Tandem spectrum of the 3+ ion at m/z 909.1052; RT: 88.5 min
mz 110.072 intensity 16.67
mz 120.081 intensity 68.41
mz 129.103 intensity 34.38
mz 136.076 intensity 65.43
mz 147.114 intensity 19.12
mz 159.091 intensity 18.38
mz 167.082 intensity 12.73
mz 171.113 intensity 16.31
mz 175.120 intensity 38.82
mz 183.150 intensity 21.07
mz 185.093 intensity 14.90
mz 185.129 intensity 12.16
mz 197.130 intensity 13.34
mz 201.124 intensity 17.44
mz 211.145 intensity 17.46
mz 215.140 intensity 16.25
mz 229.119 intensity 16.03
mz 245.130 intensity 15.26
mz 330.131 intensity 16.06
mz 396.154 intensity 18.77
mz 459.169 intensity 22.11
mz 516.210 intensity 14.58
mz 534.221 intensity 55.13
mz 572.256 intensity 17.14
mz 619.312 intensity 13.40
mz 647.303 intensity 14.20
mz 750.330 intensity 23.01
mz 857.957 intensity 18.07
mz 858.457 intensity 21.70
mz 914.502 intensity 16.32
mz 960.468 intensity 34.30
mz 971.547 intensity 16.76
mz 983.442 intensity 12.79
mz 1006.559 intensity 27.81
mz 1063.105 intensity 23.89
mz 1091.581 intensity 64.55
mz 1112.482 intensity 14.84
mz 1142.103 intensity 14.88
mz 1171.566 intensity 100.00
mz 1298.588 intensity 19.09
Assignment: DDVELVAVNDPFISVEYMTYMFK [probable]
PTMs: none; Chemical formula: C125H185N25O39S2; Error: +8.6 ppm; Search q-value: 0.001
Ion assignments: 120.081 [Imm-F], 129.103 [y1-H2O+], 136.076 [Imm-Y], 147.114 [y1+], 330.131 [b3+], 459.169 [b4+], 572.256 [b5+], 983.442 [y7+], 1112.482 [y8+], 1298.588 [y10+]

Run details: Proteins were digested with trypsin. Ion dissociation was performed by HCD.